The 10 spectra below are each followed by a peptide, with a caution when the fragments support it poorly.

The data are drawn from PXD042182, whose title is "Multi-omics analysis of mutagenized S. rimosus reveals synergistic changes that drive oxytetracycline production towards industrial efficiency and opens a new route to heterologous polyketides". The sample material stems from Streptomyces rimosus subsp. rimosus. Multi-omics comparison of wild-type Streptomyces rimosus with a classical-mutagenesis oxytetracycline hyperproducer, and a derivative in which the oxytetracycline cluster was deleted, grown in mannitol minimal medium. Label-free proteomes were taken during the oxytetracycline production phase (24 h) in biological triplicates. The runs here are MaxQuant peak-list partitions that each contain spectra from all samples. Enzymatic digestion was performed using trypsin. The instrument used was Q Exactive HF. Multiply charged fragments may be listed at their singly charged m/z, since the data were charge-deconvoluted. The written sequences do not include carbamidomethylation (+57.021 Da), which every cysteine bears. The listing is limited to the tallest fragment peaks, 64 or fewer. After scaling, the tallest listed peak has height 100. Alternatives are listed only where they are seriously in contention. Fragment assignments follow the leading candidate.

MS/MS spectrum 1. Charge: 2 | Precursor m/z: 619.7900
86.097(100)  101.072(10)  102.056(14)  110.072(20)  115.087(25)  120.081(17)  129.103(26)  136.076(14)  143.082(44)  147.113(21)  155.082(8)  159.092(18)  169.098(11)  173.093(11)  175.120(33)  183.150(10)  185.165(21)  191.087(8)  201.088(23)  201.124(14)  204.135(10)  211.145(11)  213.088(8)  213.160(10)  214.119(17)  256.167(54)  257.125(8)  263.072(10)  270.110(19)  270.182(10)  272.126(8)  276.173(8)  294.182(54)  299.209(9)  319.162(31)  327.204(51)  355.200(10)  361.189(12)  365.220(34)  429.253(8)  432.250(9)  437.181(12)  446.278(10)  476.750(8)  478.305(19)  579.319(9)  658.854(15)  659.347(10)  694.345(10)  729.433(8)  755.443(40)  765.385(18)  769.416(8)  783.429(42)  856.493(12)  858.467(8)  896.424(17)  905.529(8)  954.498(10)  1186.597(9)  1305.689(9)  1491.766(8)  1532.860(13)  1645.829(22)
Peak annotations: 147.113 = y1, 204.135 = y2, 319.162 = y3, 432.250 = y4, 579.319 = y5, 694.345 = y6, 765.385 = y7, 896.424 = y8, 143.082 = b2, 214.119 = b3, 129.103 = y1-H2O, 115.087 = a2, 272.126 = int(AAE), 86.097 = imm(L/I), 102.056 = imm(E), 120.081 = imm(F)
Interpretation: AAAEMADFLN(deam)GK
Estimated confidence: almost certain, 99%

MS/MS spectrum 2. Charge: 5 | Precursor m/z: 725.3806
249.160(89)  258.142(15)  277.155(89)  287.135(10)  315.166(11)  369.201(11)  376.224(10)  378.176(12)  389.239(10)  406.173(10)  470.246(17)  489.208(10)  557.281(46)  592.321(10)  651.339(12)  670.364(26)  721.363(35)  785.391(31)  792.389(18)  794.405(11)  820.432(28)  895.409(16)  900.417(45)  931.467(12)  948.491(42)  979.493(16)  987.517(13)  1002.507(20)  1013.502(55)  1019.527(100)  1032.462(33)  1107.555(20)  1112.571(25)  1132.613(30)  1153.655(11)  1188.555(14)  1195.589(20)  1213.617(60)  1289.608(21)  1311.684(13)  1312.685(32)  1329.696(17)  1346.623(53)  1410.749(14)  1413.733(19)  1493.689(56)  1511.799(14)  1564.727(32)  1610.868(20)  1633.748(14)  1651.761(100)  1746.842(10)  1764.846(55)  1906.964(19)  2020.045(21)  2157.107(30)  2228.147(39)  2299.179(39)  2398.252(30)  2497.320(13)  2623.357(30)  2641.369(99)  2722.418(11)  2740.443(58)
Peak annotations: 369.201 = y3, 470.246 = y4, 557.281 = y5, 670.364 = y6, 785.391 = y7, 900.417 = y8, 1013.502 = y9, 1112.571 = y10, 1213.617 = y11, 1312.685 = y12, 1413.733 = y13, 1906.964 = y18, 2020.045 = y19, 2157.107 = y20, 2228.147 = y21, 2299.179 = y22, 2398.252 = y23, 2497.320 = y24, 2641.369 = y26, 2740.443 = y27, 987.517 = y29^3, 277.155 = b2, 376.224 = b3, 2623.357 = y26-H2O, 1107.555 = b12-H2O, 249.160 = a2, 287.135 = int(TGGA), 315.166 = int(VTGG)
Interpretation: YLVTGGAGYVGSVVAAHLVEAGHTVTVLDDLSTGHR isolated at M+1
Estimated confidence: almost certain, 99%

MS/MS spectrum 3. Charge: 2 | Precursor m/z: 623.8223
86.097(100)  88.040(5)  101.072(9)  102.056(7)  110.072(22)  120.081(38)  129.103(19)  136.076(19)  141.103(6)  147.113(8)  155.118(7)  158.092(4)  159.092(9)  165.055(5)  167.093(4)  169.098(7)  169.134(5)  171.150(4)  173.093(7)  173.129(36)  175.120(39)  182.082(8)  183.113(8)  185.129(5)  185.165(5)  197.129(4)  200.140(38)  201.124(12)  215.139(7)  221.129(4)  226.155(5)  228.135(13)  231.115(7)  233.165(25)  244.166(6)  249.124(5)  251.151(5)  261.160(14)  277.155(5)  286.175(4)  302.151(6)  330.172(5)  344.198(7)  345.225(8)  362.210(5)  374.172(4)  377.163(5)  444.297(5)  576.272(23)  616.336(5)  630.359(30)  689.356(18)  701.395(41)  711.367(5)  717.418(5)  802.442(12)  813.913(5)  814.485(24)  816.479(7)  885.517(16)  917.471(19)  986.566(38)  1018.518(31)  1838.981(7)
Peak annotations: 175.120 = y1, 576.272 = y5, 689.356 = y6, 802.442 = y7, 917.471 = y8, 1018.518 = y9, 228.135 = b2, 158.092 = y1-NH3, 200.140 = a2, 86.097 = imm(L/I), 88.040 = imm(D), 101.072 = imm(Q)
Interpretation: NLTDLISQADR isolated at M+1
Estimated confidence: highly likely, 90%

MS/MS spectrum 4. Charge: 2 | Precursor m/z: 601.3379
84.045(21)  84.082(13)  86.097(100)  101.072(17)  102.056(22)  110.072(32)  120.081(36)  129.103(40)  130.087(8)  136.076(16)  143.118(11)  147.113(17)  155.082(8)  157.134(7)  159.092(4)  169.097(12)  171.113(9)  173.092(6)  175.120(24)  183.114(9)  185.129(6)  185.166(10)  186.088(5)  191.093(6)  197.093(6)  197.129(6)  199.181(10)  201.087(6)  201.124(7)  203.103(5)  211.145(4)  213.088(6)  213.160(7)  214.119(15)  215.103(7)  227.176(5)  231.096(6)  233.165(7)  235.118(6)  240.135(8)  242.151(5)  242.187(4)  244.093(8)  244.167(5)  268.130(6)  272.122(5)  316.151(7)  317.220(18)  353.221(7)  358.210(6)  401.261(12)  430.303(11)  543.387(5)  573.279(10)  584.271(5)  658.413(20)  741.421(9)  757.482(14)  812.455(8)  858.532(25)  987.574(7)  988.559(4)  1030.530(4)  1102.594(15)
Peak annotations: 147.113 = y1, 317.220 = y3, 430.303 = y4, 543.387 = y5, 658.413 = y6, 757.482 = y7, 858.532 = y8, 987.574 = y9, 1102.594 = y10, 215.103 = b2, 129.103 = y1-H2O, 130.087 = y1-NH3, 242.187 = y2-H2O, 197.093 = b2-H2O, 316.151 = a3, 84.045 = imm(E-H2O), 84.082 = imm(K-NH3), 86.097 = imm(L/I), 102.056 = imm(E)
Interpretation: VN(deam)ETVDIIGIK
Estimated confidence: highly likely, 90%

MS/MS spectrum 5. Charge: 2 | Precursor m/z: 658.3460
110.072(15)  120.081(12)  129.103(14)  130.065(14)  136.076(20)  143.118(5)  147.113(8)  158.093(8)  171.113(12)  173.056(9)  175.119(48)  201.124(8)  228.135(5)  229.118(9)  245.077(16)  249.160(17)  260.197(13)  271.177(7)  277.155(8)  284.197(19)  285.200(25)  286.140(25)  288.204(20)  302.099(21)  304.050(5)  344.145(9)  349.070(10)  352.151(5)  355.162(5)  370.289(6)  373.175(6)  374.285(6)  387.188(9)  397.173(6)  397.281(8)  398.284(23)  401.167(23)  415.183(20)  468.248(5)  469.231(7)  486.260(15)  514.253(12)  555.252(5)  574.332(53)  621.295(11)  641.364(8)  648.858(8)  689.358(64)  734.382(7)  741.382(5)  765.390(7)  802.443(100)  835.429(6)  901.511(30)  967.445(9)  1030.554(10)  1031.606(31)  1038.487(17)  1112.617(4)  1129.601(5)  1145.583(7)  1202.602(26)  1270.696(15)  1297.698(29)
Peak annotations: 175.119 = y1, 574.332 = y6, 689.358 = y7, 802.443 = y8, 901.511 = y9, 1030.554 = y10, 1145.583 = y11, 1202.602 = y12, 171.113 = b2, 286.140 = b3, 415.183 = b4, 514.253 = b5, 158.093 = y1-NH3, 397.173 = b4-H2O, 143.118 = a2, 387.188 = a4, 486.260 = a5, 173.056 = int(GD), 201.124 = int(SI), 229.118 = int(EV), 245.077 = int(DE), 302.099 = int(GDE), 344.145 = int(DEV), 373.175 = int(IN(deam)GS), 401.167 = int(GDEV)
Interpretation: IGDEVIN(deam)GSIAAR
Estimated confidence: almost certain, 99%

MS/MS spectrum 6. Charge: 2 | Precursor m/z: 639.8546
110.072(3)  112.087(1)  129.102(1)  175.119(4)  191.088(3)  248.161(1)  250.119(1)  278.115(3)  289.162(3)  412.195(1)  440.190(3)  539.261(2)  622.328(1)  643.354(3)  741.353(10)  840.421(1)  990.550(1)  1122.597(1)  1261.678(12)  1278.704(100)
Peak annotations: 175.119 = y1, 289.162 = y3, 1122.597 = y12, 990.550 = b10, 1278.704 = prec, 110.072 = imm(H), 112.087 = imm(R-NH3)
Interpretation: RAHGAGIVVEGGR
Estimated confidence: more likely than not, 80%

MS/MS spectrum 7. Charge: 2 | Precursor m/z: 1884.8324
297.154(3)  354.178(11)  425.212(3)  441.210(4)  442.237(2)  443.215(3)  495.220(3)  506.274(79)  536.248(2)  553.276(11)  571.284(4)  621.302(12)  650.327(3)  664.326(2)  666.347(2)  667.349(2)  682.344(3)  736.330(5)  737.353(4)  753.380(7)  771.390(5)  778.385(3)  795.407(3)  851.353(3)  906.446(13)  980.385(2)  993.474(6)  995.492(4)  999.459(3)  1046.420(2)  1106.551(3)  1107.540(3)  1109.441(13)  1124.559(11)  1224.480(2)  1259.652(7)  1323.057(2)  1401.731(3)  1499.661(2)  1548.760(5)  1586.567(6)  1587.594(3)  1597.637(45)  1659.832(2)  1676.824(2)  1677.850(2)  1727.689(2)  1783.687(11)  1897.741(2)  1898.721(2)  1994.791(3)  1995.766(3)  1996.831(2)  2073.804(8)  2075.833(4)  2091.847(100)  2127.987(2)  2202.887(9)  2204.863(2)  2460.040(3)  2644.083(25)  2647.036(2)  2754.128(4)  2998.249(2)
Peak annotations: 506.274 = y4, 621.302 = y5, 736.330 = y6, 851.353 = y7, 980.385 = y8, 1109.441 = y9, 1224.480 = y10, 1597.637 = y13, 1783.687 = y15, 1897.741 = y16, 1994.791 = y17, 2091.847 = y18, 1046.420 = y18^2, 2644.083 = y23, 443.215 = b4, 771.390 = b8, 1124.559 = b11, 1548.760 = b15, 1676.824 = b16, 2073.804 = y18-H2O, 2202.887 = y19-NH3, 2754.128 = y24-H2O, 666.347 = b7-H2O, 753.380 = b8-H2O, 1106.551 = b11-H2O, 1107.540 = b11-NH3, 297.154 = int(QPA), 354.178 = int(PQQ), 425.212 = int(QQPA), 441.210 = int(SPQQ), 495.220 = int(PPNGE), 553.276 = int(PAQQQ), 650.327 = int(PQQPAQ), 667.349 = b7-H2O 13C
Interpretation: LAEELGASPQQPAQQQPPNGEPFEDEEDDDPYAR isolated at M+1
Estimated confidence: highly likely, 90%

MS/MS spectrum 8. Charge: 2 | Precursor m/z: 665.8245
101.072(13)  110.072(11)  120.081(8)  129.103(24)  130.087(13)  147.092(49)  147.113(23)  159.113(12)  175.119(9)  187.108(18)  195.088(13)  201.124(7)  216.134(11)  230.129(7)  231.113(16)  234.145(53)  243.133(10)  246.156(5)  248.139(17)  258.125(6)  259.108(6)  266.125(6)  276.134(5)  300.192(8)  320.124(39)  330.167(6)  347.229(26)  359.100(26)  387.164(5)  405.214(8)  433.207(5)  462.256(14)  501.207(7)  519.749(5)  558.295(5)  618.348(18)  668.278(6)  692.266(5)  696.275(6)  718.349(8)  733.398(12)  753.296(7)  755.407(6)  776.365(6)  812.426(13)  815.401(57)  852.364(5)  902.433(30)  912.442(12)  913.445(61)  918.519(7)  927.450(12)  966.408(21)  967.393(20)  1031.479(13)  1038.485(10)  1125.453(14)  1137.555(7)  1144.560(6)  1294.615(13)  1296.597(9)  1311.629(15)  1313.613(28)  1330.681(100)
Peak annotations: 147.113 = y1, 234.145 = y2, 347.229 = y3, 462.256 = y4, 618.348 = y6, 755.407 = y7, 812.426 = y8, 927.450 = y9, 276.134 = b2, 129.103 = y1-H2O, 130.087 = y1-NH3, 216.134 = y2-H2O, 1038.485 = y10-NH3, 519.749 = y10-NH3^2, 258.125 = b2-H2O, 259.108 = b2-NH3, 387.164 = b3-NH3, 501.207 = b4-H2O, 696.275 = b6-NH3, 753.296 = b7-NH3, 852.364 = b8-NH3, 966.408 = b9-H2O, 967.393 = b9-NH3, 101.072 = a1, 248.139 = a2, 110.072 = imm(H), 120.081 = imm(F)
Interpretation: QFQN(deam)GHGVDLSK
Estimated confidence: almost certain, 99%

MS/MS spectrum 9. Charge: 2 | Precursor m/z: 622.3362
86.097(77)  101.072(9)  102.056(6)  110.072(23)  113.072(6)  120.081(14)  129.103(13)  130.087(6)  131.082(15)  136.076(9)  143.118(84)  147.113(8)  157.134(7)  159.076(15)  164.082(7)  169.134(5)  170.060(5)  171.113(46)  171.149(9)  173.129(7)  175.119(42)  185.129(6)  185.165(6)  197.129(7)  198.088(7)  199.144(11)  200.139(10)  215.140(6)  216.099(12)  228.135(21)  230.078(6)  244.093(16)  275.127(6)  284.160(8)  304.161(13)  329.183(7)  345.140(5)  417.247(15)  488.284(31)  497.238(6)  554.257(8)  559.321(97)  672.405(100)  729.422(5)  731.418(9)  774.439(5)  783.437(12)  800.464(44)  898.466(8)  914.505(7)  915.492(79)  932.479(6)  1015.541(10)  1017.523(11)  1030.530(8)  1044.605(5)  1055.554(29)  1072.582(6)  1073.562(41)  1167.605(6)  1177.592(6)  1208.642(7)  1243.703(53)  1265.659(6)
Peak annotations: 175.119 = y1, 488.284 = y4, 559.321 = y5, 672.405 = y6, 729.422 = y7, 1073.562 = y11, 171.113 = b2, 1055.554 = y11-H2O, 497.238 = b6-H2O, 554.257 = b7-H2O, 143.118 = a2, 131.082 = int(GT-CO), 157.134 = int(LA-CO), 159.076 = int(GT), 185.129 = int(LA), 198.088 = int(GTG-H2O), 216.099 = int(GTG), 244.093 = int(GDA), 329.183 = int(GTGL), 345.140 = int(DAGT), 86.097 = imm(L/I), 102.056 = imm(E)
Interpretation: LGDAGTGLAELAR
Estimated confidence: almost certain, 99%

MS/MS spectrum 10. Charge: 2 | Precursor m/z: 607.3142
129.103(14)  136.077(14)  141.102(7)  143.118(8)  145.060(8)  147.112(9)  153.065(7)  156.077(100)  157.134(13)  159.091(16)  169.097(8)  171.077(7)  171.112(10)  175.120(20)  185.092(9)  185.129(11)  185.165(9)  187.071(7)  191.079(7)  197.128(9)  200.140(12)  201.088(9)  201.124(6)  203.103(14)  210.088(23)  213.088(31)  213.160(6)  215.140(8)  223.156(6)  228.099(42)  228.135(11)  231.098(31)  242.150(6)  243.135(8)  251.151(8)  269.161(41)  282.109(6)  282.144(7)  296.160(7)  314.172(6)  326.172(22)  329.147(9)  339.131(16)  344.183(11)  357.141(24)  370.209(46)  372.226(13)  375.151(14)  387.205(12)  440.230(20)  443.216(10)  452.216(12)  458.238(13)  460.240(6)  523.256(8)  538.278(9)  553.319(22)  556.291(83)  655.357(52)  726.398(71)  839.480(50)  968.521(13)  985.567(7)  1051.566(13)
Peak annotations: 156.077 = y1, 269.161 = y2, 370.209 = y3, 556.291 = y4, 655.357 = y5, 726.398 = y6, 839.480 = y7, 968.521 = y8, 145.060 = b2, 375.151 = b4, 251.151 = y2-H2O, 538.278 = y4-H2O, 1051.566 = y9-H2O, 228.099 = b3-H2O, 357.141 = b4-H2O, 143.118 = int(AV-CO), 157.134 = int(LA-CO), 171.112 = int(AV), 185.129 = int(LA), 197.128 = int(TL-H2O), 203.103 = int(TE-CO), 213.088 = int(TE-H2O), 215.140 = int(TL), 231.098 = int(TE), 243.135 = int(EL), 296.160 = int(ELA-H2O), 314.172 = int(ELA), 326.172 = int(TEL-H2O), 344.183 = int(TEL), 387.205 = int(VWT), 458.238 = int(AVWT), 159.091 = imm(W)
Interpretation: GSTELAVWTLH
Estimated confidence: almost certain, 99%